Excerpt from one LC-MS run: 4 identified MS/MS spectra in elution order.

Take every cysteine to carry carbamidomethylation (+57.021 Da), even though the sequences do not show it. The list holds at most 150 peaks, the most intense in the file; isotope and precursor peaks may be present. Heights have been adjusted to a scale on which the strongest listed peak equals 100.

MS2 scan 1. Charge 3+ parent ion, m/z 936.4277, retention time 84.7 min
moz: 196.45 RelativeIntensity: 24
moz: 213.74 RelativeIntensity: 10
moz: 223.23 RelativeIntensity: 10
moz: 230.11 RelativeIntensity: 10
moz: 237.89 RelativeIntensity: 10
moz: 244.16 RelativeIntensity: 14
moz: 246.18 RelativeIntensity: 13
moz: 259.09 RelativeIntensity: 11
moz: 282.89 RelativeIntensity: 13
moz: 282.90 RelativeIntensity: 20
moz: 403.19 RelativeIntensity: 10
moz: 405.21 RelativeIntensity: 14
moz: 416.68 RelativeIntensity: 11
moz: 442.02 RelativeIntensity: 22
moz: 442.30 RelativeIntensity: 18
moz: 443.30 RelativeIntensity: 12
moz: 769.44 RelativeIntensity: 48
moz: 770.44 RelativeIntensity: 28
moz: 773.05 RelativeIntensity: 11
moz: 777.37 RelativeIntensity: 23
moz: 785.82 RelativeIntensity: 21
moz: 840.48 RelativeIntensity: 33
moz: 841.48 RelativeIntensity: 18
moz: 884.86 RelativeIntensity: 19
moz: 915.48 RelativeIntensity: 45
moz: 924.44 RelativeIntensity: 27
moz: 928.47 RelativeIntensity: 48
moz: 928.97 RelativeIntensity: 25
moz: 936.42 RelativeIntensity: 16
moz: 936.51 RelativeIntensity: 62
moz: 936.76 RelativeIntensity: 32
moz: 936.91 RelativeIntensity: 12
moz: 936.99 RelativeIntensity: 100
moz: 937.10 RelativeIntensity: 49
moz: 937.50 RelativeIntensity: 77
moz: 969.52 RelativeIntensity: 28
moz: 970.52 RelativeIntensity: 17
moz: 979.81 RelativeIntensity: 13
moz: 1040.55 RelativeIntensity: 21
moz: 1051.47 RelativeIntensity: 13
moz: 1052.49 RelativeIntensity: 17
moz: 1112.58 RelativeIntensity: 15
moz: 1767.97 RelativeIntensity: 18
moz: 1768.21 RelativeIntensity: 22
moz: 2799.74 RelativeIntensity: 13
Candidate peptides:
- KFEEMKEEEEEEEAAEAPETPVVK - highly likely
What each peak is:
246.18 → y2
442.30 → y4
769.44 → y7
840.48 → y8
969.52 → y9
1040.55 → y10
405.21 → b3
1051.47 → b8
770.44 → y7 iso1
841.48 → y8 iso1
970.52 → y9 iso1

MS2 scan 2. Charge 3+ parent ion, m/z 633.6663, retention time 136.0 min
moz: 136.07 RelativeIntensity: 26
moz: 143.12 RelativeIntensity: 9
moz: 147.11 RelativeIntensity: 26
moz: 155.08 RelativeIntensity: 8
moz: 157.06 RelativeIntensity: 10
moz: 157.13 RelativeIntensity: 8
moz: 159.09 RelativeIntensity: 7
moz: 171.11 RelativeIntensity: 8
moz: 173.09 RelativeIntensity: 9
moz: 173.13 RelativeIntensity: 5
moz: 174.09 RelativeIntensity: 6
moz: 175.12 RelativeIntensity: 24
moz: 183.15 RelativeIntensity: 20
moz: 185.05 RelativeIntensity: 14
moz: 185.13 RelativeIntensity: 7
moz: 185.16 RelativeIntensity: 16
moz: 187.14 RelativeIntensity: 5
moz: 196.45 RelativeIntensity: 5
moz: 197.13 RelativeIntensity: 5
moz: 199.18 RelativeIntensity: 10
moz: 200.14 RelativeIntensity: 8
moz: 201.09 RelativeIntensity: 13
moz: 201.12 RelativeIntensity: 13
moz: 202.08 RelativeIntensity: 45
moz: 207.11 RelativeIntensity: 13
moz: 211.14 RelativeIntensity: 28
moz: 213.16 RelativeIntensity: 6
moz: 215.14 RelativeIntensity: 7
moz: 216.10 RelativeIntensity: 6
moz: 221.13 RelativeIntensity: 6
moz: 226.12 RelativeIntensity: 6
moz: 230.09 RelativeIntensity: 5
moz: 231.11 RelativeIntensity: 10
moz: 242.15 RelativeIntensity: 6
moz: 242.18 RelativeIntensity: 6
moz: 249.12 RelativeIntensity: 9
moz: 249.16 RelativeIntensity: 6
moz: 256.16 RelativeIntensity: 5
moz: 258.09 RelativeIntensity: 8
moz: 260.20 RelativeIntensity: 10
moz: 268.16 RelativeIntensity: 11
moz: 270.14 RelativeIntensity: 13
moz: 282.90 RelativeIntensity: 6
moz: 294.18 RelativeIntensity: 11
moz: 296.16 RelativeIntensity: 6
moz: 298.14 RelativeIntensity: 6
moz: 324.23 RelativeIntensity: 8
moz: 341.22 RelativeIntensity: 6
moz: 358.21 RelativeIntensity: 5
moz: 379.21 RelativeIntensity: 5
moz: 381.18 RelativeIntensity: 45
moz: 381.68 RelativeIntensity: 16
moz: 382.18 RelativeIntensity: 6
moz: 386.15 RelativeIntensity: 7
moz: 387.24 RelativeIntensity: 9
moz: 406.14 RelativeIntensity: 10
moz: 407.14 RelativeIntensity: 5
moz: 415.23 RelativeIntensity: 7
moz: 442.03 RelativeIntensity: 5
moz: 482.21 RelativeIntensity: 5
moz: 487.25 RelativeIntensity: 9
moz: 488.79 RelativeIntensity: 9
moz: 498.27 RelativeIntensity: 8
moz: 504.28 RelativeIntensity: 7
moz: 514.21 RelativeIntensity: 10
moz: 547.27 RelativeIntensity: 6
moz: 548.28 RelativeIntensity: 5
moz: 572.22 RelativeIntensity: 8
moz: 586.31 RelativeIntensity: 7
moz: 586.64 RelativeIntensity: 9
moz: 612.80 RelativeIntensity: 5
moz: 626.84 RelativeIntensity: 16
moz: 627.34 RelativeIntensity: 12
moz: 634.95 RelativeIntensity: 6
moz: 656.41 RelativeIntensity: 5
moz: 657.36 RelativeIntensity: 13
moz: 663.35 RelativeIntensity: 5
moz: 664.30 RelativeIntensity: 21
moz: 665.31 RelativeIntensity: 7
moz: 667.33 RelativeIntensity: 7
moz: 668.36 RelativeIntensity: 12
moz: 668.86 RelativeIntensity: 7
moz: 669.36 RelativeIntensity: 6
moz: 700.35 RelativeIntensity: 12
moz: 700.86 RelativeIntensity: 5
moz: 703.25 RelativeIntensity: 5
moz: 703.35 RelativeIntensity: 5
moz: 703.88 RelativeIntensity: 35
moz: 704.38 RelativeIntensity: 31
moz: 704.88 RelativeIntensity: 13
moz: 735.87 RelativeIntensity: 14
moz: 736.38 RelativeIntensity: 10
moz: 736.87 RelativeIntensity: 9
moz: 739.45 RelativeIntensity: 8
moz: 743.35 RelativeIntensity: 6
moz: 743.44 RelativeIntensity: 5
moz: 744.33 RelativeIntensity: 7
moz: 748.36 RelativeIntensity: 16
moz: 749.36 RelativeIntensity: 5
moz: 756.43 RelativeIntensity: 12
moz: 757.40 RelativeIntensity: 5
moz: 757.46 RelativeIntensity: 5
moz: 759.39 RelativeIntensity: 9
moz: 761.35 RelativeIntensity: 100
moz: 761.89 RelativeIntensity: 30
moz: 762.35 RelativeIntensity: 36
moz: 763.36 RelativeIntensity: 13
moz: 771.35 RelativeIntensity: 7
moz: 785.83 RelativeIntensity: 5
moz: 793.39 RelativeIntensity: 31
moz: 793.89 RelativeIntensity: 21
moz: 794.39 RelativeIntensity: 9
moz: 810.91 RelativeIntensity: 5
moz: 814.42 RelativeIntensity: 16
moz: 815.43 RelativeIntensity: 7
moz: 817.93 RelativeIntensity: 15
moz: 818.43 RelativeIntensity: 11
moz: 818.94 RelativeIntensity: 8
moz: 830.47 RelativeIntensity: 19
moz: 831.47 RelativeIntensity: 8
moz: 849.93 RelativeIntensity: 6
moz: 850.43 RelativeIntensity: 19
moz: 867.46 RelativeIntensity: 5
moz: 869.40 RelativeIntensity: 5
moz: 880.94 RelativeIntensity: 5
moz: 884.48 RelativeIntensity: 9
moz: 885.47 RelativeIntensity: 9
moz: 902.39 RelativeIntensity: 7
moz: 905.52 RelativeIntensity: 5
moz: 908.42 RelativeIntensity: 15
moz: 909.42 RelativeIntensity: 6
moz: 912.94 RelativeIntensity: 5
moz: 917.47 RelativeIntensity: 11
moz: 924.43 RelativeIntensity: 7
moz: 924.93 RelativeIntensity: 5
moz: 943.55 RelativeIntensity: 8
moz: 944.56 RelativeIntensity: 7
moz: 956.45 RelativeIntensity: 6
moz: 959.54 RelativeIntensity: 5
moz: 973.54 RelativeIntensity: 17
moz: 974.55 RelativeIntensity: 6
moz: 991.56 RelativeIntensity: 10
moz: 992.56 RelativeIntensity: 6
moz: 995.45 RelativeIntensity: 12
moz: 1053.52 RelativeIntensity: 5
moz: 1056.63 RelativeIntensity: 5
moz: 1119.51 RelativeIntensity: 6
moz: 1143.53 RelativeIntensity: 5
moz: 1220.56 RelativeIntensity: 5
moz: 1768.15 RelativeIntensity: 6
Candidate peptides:
- KLPLGFTFSFPCQQTK - highly likely
What each peak is:
147.11 → y1
504.28 → y4
664.30 → y5
761.35 → y6
381.18 → y6++
908.42 → y7
995.45 → y8
242.18 → b2
656.41 → b6
757.46 → b7
991.56 → b9
358.21 → y3-H2O
487.25 → y4-NH3
743.35 → y6-H2O
744.33 → y6-NH3
739.45 → b7-H2O
973.54 → b9-H2O
268.16 → internal PLG
324.23 → internal LPL
386.15 → internal PCQ
415.23 → internal PLGF
514.21 → internal PCQQ
663.35 → internal PLGFTF
381.68 → y6++ iso1
382.18 → y6++ iso2
665.31 → y5 iso1
762.35 → y6 iso1
763.36 → y6 iso2
909.42 → y7 iso1
974.55 → b9-H2O iso1
992.56 → b9 iso1

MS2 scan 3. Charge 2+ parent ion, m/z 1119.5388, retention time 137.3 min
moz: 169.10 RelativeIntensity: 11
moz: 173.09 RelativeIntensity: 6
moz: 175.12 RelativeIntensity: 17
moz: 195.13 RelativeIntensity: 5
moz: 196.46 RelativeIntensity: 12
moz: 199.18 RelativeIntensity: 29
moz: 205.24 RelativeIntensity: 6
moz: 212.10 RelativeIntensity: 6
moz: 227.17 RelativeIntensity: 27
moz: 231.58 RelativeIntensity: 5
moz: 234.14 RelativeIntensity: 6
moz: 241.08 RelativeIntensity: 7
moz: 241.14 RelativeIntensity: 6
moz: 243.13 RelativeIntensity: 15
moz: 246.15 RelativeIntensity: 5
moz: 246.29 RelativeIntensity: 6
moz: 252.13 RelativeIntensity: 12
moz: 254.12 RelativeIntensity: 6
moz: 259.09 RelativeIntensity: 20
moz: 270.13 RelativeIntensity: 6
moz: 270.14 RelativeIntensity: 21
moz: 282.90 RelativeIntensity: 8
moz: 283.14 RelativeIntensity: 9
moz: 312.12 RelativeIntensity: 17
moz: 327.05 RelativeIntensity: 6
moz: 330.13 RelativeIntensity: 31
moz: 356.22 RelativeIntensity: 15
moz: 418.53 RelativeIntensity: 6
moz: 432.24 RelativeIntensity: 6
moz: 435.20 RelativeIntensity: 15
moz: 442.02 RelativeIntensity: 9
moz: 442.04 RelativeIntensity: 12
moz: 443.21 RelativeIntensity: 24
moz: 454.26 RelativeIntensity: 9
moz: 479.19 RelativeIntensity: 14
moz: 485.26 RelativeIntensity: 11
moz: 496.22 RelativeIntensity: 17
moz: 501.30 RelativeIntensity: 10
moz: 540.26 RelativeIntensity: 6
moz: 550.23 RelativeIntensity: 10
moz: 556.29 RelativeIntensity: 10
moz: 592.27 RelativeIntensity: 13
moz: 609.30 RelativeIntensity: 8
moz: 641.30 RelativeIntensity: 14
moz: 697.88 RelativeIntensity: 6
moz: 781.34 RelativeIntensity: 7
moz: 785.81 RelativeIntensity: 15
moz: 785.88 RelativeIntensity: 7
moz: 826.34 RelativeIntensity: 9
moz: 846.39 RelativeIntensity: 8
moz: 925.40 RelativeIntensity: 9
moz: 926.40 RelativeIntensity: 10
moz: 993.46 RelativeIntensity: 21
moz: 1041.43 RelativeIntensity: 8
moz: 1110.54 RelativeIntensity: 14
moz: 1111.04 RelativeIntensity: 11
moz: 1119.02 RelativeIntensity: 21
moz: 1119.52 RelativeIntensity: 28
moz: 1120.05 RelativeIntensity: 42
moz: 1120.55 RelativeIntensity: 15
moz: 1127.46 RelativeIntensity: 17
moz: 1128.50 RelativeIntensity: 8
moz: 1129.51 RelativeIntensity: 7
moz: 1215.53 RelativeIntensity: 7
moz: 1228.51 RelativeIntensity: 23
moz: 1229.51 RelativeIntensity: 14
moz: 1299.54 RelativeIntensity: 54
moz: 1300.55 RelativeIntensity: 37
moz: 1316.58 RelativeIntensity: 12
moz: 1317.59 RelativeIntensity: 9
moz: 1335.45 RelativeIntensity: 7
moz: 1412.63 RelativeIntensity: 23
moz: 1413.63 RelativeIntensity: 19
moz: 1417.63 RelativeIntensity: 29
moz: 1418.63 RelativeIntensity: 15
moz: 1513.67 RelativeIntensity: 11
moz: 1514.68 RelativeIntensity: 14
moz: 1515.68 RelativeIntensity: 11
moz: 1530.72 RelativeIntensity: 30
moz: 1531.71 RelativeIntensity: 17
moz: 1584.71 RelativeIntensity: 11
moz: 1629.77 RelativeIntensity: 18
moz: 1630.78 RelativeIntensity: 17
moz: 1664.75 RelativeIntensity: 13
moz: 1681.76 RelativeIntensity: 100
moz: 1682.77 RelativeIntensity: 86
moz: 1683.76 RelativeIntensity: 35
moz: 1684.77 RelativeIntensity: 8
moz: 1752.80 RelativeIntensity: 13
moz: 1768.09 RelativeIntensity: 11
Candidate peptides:
- QFGYIVLTTSAGIMDHEEAR - highly likely
What each peak is:
175.12 → y1
246.15 → y2
641.30 → y5
1128.50 → y10
1215.53 → y11
1316.58 → y12
1417.63 → y13
1530.72 → y14
1629.77 → y15
496.22 → b4
609.30 → b5
1299.54 → y12-NH3
1513.67 → y14-NH3
479.19 → b4-NH3
592.27 → b5-NH3
1110.54 → precursor-H2O++
312.12 → internal EEA-H2O
330.13 → internal EEA
1111.04 → precursor-H2O++ iso1
1129.51 → y10 iso1
1300.55 → y12-NH3 iso1
1317.59 → y12 iso1
1418.63 → y13 iso1
1514.68 → y14-NH3 iso1
1515.68 → y14-NH3 iso2
1531.71 → y14 iso1
1630.78 → y15 iso1
Likely co-fragmented peptide: IIEEAPATIATSDVFEDMER [z=2] - b2 227.17, b3 356.22, y3 435.20, b4 485.26, y4 550.23, b5 556.29, y6 826.34, y7 925.40, y9 1127.46, y10 1228.51, y12 1412.63, y14 1584.71, y15 1681.76, y16 1752.80

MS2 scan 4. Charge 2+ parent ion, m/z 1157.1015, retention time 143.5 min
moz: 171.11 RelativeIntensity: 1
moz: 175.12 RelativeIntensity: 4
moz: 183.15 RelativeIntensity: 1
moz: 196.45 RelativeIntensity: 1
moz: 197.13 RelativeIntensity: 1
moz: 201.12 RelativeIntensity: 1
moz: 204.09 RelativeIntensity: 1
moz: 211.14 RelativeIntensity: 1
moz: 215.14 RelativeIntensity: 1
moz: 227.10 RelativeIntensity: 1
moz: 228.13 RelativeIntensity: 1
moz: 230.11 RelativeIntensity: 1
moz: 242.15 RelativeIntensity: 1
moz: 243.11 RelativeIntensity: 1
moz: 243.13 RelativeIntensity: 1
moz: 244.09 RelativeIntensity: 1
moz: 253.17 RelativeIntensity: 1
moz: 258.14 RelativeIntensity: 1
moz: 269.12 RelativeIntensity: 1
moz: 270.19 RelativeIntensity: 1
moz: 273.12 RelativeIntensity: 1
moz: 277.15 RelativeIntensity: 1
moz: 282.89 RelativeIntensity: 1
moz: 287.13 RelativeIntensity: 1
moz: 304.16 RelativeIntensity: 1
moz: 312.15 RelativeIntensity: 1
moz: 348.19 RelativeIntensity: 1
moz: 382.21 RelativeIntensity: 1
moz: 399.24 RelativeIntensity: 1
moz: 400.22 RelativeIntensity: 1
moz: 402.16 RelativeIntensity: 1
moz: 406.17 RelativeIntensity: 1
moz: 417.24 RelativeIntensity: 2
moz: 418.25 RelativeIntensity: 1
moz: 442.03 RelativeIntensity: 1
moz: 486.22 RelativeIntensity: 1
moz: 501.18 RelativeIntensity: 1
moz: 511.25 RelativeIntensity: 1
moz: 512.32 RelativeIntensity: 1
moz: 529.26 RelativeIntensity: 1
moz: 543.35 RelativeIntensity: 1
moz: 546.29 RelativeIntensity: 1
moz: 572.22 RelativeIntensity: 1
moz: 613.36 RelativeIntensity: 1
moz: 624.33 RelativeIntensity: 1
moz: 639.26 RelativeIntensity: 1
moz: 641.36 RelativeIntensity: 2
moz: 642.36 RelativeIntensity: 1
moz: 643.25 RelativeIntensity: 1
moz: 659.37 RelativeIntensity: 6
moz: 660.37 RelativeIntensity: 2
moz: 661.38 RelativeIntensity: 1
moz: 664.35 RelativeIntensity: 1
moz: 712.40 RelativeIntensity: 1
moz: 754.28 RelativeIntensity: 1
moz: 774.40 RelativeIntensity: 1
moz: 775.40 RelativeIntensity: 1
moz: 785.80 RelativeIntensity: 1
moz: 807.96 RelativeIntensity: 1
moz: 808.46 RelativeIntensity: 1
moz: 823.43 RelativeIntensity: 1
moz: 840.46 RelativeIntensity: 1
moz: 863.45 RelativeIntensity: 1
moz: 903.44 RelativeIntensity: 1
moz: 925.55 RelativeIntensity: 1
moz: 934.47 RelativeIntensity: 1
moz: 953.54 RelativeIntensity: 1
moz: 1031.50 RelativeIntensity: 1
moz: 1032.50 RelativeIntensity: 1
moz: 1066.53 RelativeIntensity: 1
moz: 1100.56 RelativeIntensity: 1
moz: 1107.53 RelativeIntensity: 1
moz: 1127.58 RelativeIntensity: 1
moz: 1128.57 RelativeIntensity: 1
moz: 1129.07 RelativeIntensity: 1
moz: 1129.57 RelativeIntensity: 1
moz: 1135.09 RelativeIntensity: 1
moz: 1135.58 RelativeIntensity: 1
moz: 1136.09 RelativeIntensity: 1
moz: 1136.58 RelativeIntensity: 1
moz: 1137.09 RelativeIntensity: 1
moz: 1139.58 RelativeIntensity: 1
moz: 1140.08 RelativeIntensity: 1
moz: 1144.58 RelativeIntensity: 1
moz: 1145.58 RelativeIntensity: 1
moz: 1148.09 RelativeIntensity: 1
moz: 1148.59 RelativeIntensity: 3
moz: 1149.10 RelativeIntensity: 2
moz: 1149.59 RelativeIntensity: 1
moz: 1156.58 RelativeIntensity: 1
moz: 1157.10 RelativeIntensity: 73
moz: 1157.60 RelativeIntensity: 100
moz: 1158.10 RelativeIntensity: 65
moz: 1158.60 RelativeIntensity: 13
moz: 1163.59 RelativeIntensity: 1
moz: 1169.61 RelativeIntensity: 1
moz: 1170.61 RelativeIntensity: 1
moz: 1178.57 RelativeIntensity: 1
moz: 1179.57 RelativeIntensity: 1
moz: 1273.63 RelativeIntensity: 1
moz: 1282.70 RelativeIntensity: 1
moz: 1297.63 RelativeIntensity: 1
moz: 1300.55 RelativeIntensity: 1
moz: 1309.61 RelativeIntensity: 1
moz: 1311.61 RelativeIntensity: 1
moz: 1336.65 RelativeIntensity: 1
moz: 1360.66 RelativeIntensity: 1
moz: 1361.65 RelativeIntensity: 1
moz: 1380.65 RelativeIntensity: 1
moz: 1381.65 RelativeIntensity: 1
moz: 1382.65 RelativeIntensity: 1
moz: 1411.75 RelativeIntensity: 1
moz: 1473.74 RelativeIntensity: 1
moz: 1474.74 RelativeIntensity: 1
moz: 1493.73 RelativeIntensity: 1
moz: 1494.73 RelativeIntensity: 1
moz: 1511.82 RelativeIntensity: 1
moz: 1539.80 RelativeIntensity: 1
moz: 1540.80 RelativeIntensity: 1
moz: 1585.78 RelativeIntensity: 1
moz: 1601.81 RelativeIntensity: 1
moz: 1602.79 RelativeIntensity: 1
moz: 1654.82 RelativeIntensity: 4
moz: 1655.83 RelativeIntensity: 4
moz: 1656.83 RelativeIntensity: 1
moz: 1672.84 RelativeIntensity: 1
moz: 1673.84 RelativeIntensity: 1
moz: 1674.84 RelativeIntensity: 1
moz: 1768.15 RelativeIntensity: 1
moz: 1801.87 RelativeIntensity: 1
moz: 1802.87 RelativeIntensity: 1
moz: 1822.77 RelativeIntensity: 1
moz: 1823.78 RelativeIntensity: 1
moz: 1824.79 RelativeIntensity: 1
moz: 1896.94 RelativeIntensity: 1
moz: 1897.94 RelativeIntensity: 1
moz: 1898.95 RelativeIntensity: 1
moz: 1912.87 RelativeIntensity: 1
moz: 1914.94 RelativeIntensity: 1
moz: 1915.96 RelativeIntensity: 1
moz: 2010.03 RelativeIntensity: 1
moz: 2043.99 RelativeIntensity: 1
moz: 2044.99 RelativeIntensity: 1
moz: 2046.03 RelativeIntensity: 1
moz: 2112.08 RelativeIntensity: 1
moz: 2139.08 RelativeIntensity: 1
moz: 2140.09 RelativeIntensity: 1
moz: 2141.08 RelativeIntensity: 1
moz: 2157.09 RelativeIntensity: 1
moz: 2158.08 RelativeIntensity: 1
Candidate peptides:
- IRELEAQLSELQEDLELER - almost certain
What each peak is:
175.12 → y1
304.16 → y2
417.24 → y3
546.29 → y4
659.37 → y5
774.40 → y6
903.44 → y7
1031.50 → y8
1144.58 → y9
1273.63 → y10
1360.66 → y11
1473.74 → y12
1601.81 → y13
1672.84 → y14
1801.87 → y15
1914.94 → y16
2043.99 → y17
1100.56 → y18++
270.19 → b2
399.24 → b3
512.32 → b4
641.36 → b5
712.40 → b6
840.46 → b7
953.54 → b8
1169.61 → b10
1282.70 → b11
1539.80 → b13
1654.82 → b14
1896.94 → b16
2010.03 → b17
2139.08 → b18
287.13 → y2-NH3
400.22 → y3-NH3
529.26 → y4-NH3
253.17 → b2-NH3
382.21 → b3-NH3
624.33 → b5-NH3
823.43 → b7-NH3
613.36 → a5
925.55 → a8
1148.09 → precursor-H2O++
1148.59 → precursor-NH3++
1157.10 → precursor++
201.12 → internal LS
215.14 → internal EL-CO
242.15 → internal QL
243.13 → internal EL
486.22 → internal LQED
418.25 → y3 iso1
642.36 → b5 iso1
660.37 → y5 iso1
661.38 → y5 iso2
775.40 → y6 iso1
1032.50 → y8 iso1
1145.58 → y9 iso1
1149.10 → precursor-NH3++ iso1
1149.59 → precursor-NH3++ iso2
1157.60 → precursor++ iso1
1158.10 → precursor++ iso2
1158.60 → precursor++ iso3
1170.61 → b10 iso1
1361.65 → y11 iso1
1474.74 → y12 iso1
1540.80 → b13 iso1
1655.83 → b14 iso1
1656.83 → b14 iso2
1673.84 → y14 iso1
1674.84 → y14 iso2
1802.87 → y15 iso1
1897.94 → b16 iso1
1898.95 → b16 iso2
2044.99 → y17 iso1
2140.09 → b18 iso1
2141.08 → b18 iso2

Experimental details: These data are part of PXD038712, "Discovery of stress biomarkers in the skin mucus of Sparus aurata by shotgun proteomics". The sample was obtained from Sparus aurata. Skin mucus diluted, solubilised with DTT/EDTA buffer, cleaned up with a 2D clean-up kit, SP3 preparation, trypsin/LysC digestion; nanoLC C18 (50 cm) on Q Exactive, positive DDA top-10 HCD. Experimental condition: material: skin mucus; treatment: repeated net-handling. Digest: trypsin. Measured on Q Exactive.